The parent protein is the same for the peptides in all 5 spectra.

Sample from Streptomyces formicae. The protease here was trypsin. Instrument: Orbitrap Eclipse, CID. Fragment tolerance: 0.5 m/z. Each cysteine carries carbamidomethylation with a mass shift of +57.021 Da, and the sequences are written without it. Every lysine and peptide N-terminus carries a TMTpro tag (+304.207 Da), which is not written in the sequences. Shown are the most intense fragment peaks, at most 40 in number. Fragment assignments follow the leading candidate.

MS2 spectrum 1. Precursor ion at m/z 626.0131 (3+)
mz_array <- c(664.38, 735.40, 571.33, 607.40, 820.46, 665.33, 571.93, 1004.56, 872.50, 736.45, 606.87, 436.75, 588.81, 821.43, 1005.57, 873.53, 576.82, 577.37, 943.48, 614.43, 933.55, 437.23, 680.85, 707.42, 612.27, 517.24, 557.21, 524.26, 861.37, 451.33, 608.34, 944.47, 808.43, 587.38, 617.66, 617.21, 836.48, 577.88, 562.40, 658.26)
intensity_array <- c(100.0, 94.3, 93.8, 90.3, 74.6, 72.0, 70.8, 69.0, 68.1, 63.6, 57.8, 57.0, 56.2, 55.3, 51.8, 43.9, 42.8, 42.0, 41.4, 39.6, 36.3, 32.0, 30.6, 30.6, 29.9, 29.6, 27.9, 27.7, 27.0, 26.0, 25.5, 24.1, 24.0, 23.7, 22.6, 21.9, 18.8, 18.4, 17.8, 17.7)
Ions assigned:
436.75	y8++
517.24	y5
562.40	b8-H2O++
571.33	b8++
606.87	b9++
664.38	y6
680.85	b10++
707.42	b4
735.40	y7
820.46	b5
872.50	y8
873.53	y8 13C
933.55	b6
943.48	y9
944.47	y9 13C
1004.56	b7
1005.57	b7 13C
Best hit: DEGTLLAHAFALTGR
Confidence: 99%
Runners-up: nothing close

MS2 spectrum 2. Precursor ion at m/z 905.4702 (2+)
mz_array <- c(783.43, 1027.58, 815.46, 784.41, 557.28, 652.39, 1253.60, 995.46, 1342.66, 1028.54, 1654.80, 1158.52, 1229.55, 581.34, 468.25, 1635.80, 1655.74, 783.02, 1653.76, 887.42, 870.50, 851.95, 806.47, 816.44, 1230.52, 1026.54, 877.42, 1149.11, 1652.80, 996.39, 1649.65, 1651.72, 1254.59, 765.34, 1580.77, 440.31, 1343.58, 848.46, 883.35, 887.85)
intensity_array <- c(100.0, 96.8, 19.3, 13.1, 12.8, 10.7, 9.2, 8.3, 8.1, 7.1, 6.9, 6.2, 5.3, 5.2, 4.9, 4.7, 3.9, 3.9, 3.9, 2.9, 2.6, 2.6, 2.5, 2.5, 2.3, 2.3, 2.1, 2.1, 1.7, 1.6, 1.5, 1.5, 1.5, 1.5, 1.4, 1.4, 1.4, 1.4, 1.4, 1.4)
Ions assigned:
440.31	a1
468.25	b1
557.28	y5
581.34	b2
652.39	b3
765.34	y7-H2O
783.43	y7
784.41	y7 13C
815.46	b4
816.44	b4 13C
995.46	y9
996.39	y9 13C
1027.58	b6
1028.54	b6 13C
1158.52	y10
1229.55	y11
1230.52	y11 13C
1253.60	b8
1254.59	b8 13C
1342.66	y12
1343.58	y12 13C
1635.80	b12
Best hit: YLAYPDPEGPLDR
Confidence: 99%
Runners-up: nothing close

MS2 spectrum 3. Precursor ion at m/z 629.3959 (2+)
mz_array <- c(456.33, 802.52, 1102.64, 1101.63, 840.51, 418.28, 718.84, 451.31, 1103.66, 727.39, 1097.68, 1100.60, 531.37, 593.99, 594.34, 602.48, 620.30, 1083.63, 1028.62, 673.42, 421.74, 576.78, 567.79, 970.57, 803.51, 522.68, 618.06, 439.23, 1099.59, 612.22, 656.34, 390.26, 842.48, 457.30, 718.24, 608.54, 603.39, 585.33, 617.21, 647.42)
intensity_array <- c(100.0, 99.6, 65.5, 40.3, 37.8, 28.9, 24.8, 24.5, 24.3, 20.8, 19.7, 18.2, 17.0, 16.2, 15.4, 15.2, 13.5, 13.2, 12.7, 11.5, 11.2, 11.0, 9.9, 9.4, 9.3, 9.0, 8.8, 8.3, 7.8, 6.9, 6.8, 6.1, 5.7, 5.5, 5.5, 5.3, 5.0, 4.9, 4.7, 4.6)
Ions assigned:
390.26	a1
418.28	b1
439.23	y4-NH3
456.33	y4
457.30	y4 13C
531.37	b2
585.33	y5
602.48	b3
603.39	b3 13C
620.30	precursor-H2O++
656.34	y6
673.42	b4
727.39	y7
802.52	b5
803.51	b5 13C
840.51	y8
970.57	b7
1083.63	b8
Best hit: LLAAEPALR
Confidence: 99%
Runners-up: nothing close

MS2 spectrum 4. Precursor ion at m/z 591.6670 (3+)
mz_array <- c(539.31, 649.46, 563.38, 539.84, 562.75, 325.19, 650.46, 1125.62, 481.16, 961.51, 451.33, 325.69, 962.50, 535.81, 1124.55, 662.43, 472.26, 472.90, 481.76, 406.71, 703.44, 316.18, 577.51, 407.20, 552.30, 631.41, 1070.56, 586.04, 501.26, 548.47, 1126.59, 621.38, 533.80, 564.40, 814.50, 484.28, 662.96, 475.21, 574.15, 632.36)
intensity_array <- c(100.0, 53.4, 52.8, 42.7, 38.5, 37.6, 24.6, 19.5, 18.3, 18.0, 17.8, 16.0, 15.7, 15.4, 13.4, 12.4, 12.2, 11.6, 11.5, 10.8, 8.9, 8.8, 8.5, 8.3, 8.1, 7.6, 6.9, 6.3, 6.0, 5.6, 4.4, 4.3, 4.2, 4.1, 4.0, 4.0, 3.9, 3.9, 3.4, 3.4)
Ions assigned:
325.19	y3++
406.71	y4++
451.33	y1
472.26	b6-H2O++
481.76	b6++
552.30	y2 or a3
562.75	b7++
631.41	y3-H2O
649.46	y3
650.46	y3 13C
814.50	b5
961.51	b6
1124.55	b7
Best hit: FGAFSFYPTK
Confidence: 99%
Runners-up: nothing close

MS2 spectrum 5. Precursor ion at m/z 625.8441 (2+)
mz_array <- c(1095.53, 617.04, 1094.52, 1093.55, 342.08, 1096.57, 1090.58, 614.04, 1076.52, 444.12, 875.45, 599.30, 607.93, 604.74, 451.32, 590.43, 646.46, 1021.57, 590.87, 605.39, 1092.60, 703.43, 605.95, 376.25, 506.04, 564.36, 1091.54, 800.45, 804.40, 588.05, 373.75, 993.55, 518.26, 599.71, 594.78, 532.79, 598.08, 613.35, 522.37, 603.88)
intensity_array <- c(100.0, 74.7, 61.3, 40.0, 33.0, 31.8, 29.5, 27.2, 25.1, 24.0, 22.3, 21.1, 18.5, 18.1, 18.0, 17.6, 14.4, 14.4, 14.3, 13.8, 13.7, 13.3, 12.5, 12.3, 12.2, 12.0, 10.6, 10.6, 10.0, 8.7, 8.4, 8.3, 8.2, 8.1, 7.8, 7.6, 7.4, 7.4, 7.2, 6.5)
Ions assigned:
376.25	b1
451.32	y3
518.26	b3
605.39	y5
617.04	precursor-H2O++
646.46	b4
703.43	b5
800.45	b6
804.40	y7
875.45	y8
1076.52	b8
Best hit: AAAQGPFER
Confidence: 99%
Runners-up: nothing close

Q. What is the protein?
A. Aminotransferase, DegT family (KY5_6967c, A0A291QKK9).

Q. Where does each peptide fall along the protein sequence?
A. LLAAEPALR (9-17), DEGTLLAHAFALTGR (152-166), FGAFSFYPTK (513-522), YLAYPDPEGPLDR (623-635), AAAQGPFER (671-679).

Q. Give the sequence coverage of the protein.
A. 56 of 713 residues; coverage 8%.